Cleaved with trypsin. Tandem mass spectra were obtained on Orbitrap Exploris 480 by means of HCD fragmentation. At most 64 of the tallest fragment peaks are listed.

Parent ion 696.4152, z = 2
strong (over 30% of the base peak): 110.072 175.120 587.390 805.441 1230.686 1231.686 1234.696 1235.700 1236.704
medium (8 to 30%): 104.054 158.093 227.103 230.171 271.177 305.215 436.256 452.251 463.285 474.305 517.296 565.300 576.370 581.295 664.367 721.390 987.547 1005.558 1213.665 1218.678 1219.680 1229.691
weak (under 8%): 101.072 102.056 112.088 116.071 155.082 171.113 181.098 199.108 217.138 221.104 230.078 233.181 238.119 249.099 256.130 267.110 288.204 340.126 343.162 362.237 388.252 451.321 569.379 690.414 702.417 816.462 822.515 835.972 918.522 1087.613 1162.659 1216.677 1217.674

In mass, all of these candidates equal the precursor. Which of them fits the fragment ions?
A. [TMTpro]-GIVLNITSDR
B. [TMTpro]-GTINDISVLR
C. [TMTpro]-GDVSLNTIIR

The answer is B, [TMTpro]-GTINDISVLR.

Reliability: 99%
Fragment matches: 112.088 [Imm-R-NH3] | 158.093 [y1-NH3] | 175.120 [y1] | 271.177 [y2-NH3] | 288.204 [y2] | 305.215 [tag ion] | 343.162 [internal-IND] | 362.237 [b1] | 463.285 [b2] | 474.305 [y4] | 569.379 [y5-H2O] | 576.370 [b3] | 587.390 [y5] | 690.414 [b4] | 702.417 [y6] | 805.441 [b5] | 816.462 [y7] | 918.522 [b6] | 987.547 [b7-H2O] | 1005.558 [b7]